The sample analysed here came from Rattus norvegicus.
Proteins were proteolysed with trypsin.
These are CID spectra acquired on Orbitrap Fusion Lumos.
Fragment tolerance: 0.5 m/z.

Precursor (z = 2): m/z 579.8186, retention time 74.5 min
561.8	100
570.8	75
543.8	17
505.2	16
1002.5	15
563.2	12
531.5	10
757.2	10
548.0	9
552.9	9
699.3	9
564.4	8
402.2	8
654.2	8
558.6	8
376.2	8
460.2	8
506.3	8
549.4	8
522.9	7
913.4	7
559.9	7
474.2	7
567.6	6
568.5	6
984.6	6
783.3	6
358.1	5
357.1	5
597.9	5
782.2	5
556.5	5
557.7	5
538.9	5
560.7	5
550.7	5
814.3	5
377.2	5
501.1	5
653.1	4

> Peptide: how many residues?
The peptide has 9 residues.

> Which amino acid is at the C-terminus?
Residue: arginine (R).

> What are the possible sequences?
[+229.1629]-TEAPEGVAR (98%)

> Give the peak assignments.
570.8 (parent-H2O 2+), 531.5 (b3 or y5), 757.2 (b5), 699.3 (y7), 402.2 (y4), 460.2 (b2), 913.4 (b7), 984.6 (b8), 814.3 (b6)